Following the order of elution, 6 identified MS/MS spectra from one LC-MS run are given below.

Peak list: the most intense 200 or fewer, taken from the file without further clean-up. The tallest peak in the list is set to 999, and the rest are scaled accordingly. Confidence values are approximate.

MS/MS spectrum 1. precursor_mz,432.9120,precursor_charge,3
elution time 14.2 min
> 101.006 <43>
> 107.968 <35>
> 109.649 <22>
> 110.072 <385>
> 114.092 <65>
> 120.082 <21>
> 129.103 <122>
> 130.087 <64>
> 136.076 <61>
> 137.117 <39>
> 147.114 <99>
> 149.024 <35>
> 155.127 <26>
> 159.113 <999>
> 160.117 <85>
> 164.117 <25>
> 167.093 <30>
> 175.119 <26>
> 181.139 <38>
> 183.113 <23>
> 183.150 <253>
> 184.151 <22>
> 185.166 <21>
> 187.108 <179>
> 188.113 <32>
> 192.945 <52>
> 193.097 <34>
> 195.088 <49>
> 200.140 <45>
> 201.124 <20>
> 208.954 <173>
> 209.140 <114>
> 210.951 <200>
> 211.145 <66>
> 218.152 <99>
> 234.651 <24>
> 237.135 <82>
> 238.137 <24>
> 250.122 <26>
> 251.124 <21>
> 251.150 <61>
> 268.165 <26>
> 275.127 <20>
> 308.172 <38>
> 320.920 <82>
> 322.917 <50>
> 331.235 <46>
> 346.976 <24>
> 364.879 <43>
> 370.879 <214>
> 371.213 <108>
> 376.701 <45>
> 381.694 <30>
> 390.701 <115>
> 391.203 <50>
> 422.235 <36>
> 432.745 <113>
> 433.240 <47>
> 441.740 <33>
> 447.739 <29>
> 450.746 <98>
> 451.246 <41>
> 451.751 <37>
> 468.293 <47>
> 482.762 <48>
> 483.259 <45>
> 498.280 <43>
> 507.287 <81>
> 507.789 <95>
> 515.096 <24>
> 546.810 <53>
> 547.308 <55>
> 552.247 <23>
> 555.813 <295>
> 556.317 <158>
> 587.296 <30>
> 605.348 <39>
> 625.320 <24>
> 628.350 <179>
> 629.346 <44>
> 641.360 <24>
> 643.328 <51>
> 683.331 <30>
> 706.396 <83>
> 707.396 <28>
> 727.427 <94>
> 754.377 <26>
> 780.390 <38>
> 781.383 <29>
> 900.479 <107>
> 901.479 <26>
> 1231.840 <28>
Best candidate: SVPLGHTHHLAK
Certainty: almost certain, 99%
Other contenders: -
Mass error: +3.3 ppm
Intensity explained: 64%
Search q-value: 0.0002
Precursor neutral mass: 1295.714 Da
Residues whose order the peaks leave open: S1-V2
Assigned peaks: imm. H (110.072) | y1-H2O (129.103) | y1-NH3 (130.087) | y1 (147.114) | a2 (159.113) | a2 isotope (160.117) | int(GH-CO) (167.093) | int(PL-CO) (183.150) | int(PL-CO) isotope (184.151) | b2 (187.108) | b2 isotope (188.113) | int(GH) (195.088) | y2-H2O (200.140) | y2-NH3 (201.124) | int(PL) (211.145) | y2 (218.152) | y4++ (234.651) | int(HL) (251.150) | int(PLG) (268.165) | int(HH) (275.127) | int(LGH) (308.172) | y3 (331.235) | y10+++ (370.879) | y10+++ isotope (371.213) | y7++ (422.235) | y8-H2O++ (441.740) | y8++ (450.746) | y8++ isotope (451.246) | y8++ 2nd isotope (451.751) | y4 (468.293) | y9-H2O++ (498.280) | y9++ (507.287) | y9++ isotope (507.789) | y10-H2O++ (546.810) | y10-NH3++ (547.308) | y10++ (555.813) | y10++ isotope (556.317) | y5 (605.348) | int(PLGHTH) (643.328) | y6 (706.396) | y6 isotope (707.396) | y8 (900.479) | y8 isotope (901.479)

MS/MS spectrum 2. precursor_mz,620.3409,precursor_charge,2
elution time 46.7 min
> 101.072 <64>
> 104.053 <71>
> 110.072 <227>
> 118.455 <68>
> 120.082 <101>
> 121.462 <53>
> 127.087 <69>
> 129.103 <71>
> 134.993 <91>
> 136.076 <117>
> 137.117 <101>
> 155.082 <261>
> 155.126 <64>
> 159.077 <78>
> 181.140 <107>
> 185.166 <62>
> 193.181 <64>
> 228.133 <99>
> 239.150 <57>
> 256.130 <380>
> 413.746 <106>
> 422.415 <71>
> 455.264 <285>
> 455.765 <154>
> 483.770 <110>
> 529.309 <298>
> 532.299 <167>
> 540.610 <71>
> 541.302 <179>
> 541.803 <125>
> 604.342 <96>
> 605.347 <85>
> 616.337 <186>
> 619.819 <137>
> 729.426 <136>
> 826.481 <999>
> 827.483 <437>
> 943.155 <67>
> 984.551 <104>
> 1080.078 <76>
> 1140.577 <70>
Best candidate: ASPGTPLSPGSLR
Certainty: almost certain, 99%
Other contenders: -
Mass error: +4.3 ppm
Intensity explained: 68%
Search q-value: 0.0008
Precursor neutral mass: 1238.667 Da
Residues whose order the peaks leave open: A1-S2, G4-T5, P9-R13
Assigned peaks: int(PG-CO) (127.087) | int(PG) (155.082) | b2 (159.077) | a3 (228.133) | b3 (256.130) | y8++ (413.746) | y9-H2O++ (455.264) | y9-H2O++ isotope (455.765) | y10-H2O++ (483.770) | y5 (529.309) | y11-H2O++ (532.299) | y11++ (541.302) | y11++ isotope (541.803) | y6 (616.337) | y7 (729.426) | y8 (826.481) | y8 isotope (827.483) | y10 (984.551)

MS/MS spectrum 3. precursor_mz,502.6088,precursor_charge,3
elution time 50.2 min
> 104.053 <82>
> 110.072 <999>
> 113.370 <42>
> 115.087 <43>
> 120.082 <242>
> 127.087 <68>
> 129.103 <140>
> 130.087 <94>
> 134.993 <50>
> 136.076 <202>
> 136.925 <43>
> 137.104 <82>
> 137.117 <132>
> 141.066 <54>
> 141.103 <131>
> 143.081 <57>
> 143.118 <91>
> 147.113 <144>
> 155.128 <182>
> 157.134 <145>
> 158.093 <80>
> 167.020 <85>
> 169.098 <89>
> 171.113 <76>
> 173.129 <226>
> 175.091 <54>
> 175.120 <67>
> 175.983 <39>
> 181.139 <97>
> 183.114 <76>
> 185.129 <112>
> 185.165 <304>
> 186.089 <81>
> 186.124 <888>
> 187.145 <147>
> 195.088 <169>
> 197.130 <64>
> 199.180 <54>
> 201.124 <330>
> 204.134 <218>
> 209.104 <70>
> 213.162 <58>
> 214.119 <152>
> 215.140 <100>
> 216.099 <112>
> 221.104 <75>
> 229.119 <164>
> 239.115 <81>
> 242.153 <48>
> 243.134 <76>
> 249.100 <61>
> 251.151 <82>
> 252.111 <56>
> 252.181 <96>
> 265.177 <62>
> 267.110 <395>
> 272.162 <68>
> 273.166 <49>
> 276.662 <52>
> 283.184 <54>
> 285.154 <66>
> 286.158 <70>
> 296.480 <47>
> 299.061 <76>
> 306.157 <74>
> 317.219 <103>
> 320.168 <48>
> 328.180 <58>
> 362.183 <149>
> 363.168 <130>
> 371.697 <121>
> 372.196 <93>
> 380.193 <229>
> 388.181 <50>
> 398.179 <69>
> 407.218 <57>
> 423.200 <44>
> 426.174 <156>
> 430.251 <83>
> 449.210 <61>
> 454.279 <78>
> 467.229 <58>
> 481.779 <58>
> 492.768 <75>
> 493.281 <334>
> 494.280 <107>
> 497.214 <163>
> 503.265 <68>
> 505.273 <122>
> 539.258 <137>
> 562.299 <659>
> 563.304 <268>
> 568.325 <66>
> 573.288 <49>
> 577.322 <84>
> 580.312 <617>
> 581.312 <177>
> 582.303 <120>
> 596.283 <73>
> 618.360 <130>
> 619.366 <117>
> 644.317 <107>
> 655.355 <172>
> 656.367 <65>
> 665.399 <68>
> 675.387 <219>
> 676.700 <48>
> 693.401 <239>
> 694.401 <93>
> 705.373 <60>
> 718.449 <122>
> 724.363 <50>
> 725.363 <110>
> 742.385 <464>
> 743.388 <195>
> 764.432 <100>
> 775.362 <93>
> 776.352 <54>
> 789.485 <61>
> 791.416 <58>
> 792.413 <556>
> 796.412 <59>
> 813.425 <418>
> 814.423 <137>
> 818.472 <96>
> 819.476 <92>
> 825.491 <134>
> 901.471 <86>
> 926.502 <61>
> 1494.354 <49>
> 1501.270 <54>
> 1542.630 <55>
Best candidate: HELLSLASSNHLGK
Certainty: almost certain, 99%
Other contenders: -
Mass error: +3.2 ppm
Intensity explained: 56%
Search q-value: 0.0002
Precursor neutral mass: 1504.805 Da
Residues whose order the peaks leave open: H1-E2
Assigned peaks: imm. H (110.072) | y1-H2O (129.103) | y1-NH3 (130.087) | int(LG-CO) (143.118) | y1 (147.113) | int(LA-CO) (157.134) | int(LG) (171.113) | int(LS-CO) (173.129) | int(LS-H2O) (183.114) | int(LA) (185.129) | y2-H2O (186.124) | int(LS) (201.124) | y2 (204.134) | int(EL-CO) (215.140) | a2 (239.115) | int(EL) (243.134) | b2-H2O (249.100) | int(HL) (251.151) | int(NH) (252.111) | b2 (267.110) | int(SLA) (272.162) | y3 (317.219) | y6++ (328.180) | b3-H2O (362.183) | y7++ (371.697) | y7++ isotope (372.196) | b3 (380.193) | y8++ (407.218) | int(SSNH) (426.174) | y4 (454.279) | b4 (493.281) | b4 isotope (494.280) | b5-H2O (562.299) | b5-H2O isotope (563.304) | y5 (568.325) | b5 (580.312) | b5 isotope (581.312) | y6 (655.355) | a6 (665.399) | b6-H2O (675.387) | b6 (693.401) | b6 isotope (694.401) | y7-NH3 (725.363) | y7 (742.385) | y7 isotope (743.388) | b7 (764.432) | y8 (813.425) | y8 isotope (814.423) | y9 (926.502)

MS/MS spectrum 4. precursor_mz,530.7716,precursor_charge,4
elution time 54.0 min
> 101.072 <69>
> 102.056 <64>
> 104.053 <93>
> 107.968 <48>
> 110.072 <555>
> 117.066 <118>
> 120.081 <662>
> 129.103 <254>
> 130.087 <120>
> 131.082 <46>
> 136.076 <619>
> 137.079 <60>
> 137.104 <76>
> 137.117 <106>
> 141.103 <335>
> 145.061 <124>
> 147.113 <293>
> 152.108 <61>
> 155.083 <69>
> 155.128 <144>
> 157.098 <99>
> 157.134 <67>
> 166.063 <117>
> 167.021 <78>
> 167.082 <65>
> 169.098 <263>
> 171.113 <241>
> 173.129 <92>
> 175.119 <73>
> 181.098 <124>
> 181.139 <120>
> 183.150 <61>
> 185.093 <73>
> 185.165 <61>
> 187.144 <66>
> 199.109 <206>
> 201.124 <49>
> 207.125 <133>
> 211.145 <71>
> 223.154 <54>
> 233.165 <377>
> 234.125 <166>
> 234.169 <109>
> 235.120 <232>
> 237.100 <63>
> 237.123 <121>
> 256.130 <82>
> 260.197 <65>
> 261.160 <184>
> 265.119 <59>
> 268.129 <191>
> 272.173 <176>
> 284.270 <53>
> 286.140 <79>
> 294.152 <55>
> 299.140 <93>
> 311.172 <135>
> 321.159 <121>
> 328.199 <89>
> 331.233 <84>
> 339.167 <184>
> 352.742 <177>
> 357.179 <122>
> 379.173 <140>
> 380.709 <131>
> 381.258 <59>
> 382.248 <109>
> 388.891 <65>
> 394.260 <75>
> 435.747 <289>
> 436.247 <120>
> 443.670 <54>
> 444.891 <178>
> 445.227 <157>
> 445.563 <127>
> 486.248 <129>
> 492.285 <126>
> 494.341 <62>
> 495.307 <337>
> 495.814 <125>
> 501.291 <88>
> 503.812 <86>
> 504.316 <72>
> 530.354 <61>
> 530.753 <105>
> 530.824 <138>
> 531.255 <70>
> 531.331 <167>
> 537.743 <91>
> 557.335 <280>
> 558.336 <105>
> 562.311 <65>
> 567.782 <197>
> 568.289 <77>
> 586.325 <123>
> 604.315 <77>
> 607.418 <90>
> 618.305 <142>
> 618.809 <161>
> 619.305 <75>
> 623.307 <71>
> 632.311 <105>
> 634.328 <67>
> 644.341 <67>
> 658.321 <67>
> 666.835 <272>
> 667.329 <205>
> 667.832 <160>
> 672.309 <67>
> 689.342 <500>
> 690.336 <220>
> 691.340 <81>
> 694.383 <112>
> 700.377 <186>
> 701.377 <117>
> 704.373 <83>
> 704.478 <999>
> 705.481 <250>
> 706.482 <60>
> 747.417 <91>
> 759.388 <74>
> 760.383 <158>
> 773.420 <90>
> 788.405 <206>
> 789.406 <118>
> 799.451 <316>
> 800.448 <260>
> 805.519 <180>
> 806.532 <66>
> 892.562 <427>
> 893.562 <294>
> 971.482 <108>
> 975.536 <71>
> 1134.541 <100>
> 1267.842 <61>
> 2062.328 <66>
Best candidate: GSPHPGVGVPTYYNHPEALK
Certainty: almost certain, 99%
Other contenders: -
Mass error: +4.1 ppm
Intensity explained: 29%
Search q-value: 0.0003
Precursor neutral mass: 2119.057 Da
Residues whose order the peaks leave open: G1-S2, P3-H4, P5-V7, Y13-N14, P16-E17
Assigned peaks: imm. E (102.056) | imm. H (110.072) | a2 (117.066) | y1-H2O (129.103) | y1-NH3 (130.087) | imm. Y (136.076) | imm. Y isotope (137.079) | b2 (145.061) | y1 (147.113) | y2 (260.197) | int(PGVG) (311.172) | y3 (331.233) | b4 (379.173) | y11+++ (444.891) | y11+++ isotope (445.227) | y11+++ 2nd isotope (445.563) | y8++ (486.248) | y5 (557.335) | y5 isotope (558.336) | y9++ (567.782) | y9++ isotope (568.289) | y10++ (618.305) | y10++ isotope (618.809) | y10++ 2nd isotope (619.305) | b7 (632.311) | y11-NH3++ (658.321) | y11++ (666.835) | b8 (689.342) | y6 (694.383) | b9 (788.405) | b9 isotope (789.406) | y8 (971.482) | y9 (1134.541)

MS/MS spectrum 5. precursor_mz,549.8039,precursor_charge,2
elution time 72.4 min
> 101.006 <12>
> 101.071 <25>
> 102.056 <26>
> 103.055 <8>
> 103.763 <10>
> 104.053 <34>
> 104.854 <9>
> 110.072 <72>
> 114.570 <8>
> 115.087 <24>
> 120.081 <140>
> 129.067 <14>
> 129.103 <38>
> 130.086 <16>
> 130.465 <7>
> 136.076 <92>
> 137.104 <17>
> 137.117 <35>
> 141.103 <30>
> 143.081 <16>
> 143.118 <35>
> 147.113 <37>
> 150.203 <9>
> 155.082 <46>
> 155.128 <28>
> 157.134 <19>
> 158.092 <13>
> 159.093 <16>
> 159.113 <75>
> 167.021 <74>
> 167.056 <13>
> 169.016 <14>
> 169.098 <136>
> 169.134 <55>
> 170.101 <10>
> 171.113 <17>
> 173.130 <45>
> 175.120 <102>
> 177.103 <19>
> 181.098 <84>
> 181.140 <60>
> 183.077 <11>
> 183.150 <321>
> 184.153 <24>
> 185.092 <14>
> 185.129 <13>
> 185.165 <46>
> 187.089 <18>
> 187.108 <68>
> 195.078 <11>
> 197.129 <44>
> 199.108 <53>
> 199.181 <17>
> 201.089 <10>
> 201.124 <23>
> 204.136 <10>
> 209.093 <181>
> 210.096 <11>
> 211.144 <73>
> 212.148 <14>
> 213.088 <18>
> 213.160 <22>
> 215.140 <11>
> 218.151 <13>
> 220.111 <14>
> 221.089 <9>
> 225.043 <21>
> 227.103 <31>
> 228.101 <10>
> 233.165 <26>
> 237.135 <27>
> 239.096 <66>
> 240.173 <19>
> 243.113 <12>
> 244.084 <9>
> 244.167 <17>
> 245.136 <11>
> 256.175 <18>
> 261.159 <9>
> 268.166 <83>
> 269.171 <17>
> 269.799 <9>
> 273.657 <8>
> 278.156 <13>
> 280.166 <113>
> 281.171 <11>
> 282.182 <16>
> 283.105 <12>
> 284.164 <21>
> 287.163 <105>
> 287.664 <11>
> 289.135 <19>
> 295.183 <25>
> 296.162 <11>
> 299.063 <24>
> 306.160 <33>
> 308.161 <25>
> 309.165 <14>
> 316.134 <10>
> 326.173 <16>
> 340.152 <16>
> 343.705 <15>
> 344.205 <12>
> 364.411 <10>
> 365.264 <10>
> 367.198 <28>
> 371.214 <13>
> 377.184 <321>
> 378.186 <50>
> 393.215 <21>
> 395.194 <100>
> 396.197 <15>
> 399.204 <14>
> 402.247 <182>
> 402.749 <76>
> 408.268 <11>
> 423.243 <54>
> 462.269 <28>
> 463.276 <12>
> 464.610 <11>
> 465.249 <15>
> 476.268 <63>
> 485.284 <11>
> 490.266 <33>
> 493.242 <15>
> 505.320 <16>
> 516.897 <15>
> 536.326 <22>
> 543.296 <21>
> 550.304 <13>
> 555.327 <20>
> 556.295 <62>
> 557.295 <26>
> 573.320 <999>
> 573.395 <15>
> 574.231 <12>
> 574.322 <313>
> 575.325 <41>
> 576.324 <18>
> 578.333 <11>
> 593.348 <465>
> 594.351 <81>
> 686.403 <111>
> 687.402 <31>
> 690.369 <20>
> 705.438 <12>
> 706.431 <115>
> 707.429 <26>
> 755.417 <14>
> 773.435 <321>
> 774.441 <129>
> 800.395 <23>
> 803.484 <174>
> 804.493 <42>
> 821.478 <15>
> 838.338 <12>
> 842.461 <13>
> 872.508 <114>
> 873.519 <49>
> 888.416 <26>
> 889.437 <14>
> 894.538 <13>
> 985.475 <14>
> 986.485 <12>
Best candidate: EPVSLPGIMR
Certainty: almost certain, 99%
Other contenders: -
Mass error: +2.7 ppm
Intensity explained: 40%
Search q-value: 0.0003
Precursor neutral mass: 1097.593 Da
Residues whose order the peaks leave open: G7-I8
Assigned peaks: a1 (102.056) | imm. M (104.053) | y1-NH3 (158.092) | y1 (175.120) | a2 (199.108) | b2-H2O (209.093) | b2-H2O isotope (210.096) | b2 (227.103) | int(LPG) (268.166) | int(LPG) isotope (269.171) | int(PVS) (284.164) | y5++ (287.163) | y5++ isotope (287.664) | y2-NH3 (289.135) | y2 (306.160) | b3-H2O (308.161) | b3 (326.173) | y6++ (343.705) | y6++ isotope (344.205) | b4-H2O (395.194) | b4-H2O isotope (396.197) | int(PGIM) (399.204) | y4 (476.268) | y9++ (485.284) | y5-NH3 (556.295) | y5-NH3 isotope (557.295) | y5 (573.320) | y5 isotope (574.322) | y5 2nd isotope (575.325) | y5 3rd isotope (576.324) | y6 (686.403) | y6 isotope (687.402) | y7 (773.435) | y7 isotope (774.441) | y8 (872.508) | y8 isotope (873.519)

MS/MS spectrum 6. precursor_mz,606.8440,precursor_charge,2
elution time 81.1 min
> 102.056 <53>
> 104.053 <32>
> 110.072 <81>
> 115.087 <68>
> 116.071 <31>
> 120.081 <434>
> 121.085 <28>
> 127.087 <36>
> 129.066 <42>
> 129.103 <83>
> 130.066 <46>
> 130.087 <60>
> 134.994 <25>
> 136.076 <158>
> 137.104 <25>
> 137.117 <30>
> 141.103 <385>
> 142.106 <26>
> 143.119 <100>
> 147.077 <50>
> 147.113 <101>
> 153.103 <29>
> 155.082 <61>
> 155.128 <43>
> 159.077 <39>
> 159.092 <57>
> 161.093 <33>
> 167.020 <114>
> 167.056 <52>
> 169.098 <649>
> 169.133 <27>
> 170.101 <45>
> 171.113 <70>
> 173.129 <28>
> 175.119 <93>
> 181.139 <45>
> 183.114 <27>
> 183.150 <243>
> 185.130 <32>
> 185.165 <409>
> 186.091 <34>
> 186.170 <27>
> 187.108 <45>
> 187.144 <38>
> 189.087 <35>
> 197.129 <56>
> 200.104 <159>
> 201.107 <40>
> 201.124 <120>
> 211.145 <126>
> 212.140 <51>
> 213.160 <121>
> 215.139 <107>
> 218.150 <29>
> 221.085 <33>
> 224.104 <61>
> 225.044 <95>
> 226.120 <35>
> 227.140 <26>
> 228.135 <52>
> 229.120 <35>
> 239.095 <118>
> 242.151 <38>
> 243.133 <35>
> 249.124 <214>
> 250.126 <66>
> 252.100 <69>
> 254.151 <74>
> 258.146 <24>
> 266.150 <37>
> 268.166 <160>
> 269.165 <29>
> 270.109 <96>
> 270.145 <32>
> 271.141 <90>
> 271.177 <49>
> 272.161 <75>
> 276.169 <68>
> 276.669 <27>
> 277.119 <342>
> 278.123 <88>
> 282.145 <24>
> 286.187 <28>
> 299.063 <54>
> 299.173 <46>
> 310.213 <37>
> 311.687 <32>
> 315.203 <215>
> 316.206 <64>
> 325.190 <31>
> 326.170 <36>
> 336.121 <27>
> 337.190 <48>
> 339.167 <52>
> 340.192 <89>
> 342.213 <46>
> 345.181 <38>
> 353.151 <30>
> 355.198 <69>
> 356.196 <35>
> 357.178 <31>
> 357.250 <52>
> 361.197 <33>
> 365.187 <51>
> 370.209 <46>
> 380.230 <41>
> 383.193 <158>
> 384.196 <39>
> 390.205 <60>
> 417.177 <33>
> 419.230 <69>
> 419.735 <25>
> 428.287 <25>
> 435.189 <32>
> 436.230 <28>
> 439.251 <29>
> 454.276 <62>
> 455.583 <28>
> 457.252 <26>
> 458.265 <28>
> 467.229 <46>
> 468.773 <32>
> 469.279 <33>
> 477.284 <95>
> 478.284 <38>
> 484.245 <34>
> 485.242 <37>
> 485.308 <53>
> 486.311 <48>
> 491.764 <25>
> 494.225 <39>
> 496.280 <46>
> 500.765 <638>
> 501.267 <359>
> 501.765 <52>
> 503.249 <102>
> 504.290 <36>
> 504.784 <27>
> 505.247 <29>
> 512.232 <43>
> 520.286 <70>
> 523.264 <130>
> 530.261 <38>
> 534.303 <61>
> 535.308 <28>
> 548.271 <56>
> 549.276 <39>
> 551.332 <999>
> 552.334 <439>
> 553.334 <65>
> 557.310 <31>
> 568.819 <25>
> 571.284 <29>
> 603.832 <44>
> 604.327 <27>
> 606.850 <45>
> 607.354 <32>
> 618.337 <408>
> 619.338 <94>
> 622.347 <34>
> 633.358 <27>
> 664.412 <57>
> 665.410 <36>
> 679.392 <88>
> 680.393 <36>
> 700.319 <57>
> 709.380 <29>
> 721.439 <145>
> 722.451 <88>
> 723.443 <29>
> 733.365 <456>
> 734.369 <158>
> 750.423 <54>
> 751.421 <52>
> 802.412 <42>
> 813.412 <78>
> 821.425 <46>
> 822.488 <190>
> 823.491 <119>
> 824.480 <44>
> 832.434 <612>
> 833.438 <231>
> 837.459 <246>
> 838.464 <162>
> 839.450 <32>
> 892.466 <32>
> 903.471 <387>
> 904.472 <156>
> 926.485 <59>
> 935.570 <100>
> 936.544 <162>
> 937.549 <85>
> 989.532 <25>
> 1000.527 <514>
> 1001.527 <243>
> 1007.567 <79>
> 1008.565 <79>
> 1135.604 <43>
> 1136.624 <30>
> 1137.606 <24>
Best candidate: VLPAVDGSIWR
Certainty: almost certain, 99%
Other contenders: -
Mass error: +5.9 ppm
Intensity explained: 30%
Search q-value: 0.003
Precursor neutral mass: 1211.673 Da
Residues whose order the peaks leave open: G7-I9
Assigned peaks: imm. W (159.092) | y1 (175.119) | a2 (185.165) | a2 isotope (186.170) | b2 (213.160) | int(GSI) (258.146) | int(PAV) (268.166) | b3 (310.213) | y2 (361.197) | int(PAVD) (383.193) | int(PAVD) isotope (384.196) | y3-NH3 (457.252) | y9-H2O++ (491.764) | y9++ (500.765) | y9++ isotope (501.267) | y9++ 2nd isotope (501.765) | y10++ (557.310) | y5 (618.337) | y5 isotope (619.338) | y6 (733.365) | y6 isotope (734.369) | y7 (832.434) | y7 isotope (833.438) | y8 (903.471) | y8 isotope (904.472) | y9 (1000.527) | y9 isotope (1001.527)

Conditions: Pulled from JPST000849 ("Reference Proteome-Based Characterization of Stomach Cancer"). Biological source: Homo sapiens. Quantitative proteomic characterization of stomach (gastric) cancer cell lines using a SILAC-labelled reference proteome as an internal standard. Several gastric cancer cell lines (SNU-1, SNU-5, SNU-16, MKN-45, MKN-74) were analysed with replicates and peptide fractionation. Gastric cancer cell lysates mixed with a heavy SILAC-labelled reference proteome, digested, peptides fractionated, and fractions analysed by LC-MS/MS on a Q Exactive. Conditions of this sample: strain: SNU-16; material: cells; health: stomach cancer; fraction: fraction 6. For digestion, trypsin was used. Mass spectrometer Q Exactive, fragmentation HCD.